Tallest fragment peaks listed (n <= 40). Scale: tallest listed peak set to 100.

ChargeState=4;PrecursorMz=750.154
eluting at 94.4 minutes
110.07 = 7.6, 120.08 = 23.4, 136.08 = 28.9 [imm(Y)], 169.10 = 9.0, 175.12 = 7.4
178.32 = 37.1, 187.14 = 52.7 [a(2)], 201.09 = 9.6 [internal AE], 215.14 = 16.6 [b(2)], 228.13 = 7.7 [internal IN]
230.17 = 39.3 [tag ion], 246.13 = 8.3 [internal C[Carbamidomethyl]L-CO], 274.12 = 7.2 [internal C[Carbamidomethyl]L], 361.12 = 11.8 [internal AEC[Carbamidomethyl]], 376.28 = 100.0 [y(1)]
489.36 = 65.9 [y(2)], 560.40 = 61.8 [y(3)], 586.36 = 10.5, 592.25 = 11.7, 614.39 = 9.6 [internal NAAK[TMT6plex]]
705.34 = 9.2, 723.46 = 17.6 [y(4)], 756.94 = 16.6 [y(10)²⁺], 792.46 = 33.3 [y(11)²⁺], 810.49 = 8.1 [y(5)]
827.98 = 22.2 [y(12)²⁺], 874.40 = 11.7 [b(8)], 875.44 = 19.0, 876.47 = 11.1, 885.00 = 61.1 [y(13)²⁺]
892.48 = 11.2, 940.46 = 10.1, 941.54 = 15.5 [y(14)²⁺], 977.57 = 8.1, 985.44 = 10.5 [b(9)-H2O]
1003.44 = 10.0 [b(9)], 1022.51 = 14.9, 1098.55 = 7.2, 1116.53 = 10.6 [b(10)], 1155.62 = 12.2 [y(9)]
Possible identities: {"TIAEC[Carbamidomethyl]LADELINAAK[TMT6plex]GSSNSYAIK[TMT6plex]": "99%"}
Theoretical neutral mass: 2996.5894 Da
Share of listed intensity explained: 77%
Protein: Small ribosomal subunit protein uS7 (RPS5, P46782)
Residues: 168-191
Species: Homo sapiens
Stretches of unproven order: T1-I2, A3-D8, G16-N19

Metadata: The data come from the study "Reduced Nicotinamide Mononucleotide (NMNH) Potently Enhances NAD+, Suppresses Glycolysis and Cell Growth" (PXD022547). Organism: Homo sapiens. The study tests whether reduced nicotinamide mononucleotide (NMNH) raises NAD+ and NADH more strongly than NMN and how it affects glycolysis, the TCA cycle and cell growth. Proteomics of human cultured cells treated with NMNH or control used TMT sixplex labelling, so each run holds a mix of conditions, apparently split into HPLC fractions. Digestion of the proteins employed trypsin. Acquired on Orbitrap Fusion Lumos with HCD.